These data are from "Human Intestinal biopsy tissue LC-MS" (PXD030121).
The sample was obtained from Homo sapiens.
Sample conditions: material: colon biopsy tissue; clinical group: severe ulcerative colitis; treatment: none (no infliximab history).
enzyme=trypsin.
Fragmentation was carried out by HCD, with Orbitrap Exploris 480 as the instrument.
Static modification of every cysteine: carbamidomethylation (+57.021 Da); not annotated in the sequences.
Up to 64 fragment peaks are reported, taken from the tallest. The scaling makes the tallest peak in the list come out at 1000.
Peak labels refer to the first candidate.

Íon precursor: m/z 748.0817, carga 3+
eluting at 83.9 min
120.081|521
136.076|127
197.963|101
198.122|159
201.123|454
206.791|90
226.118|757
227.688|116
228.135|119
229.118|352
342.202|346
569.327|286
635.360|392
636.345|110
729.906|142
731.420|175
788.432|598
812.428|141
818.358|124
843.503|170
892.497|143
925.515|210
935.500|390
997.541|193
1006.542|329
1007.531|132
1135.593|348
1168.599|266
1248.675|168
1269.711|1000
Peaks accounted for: {"imm. F": 120.081, "a(2)": 201.123, "b(2)": 229.118, "b(3)": 342.202, "y(13)++": 729.906, "y(6)": 731.420, "y(7)": 788.432, "y(8)": 935.500, "y(9)": 1006.542, "y(10)": 1135.593, "y(11)": 1248.675}
Peptide: DIILQSNPLLEAFGNAK[Carbamyl]TVR
P(correct): 35%
Precursor neutral mass: 2241.223 Da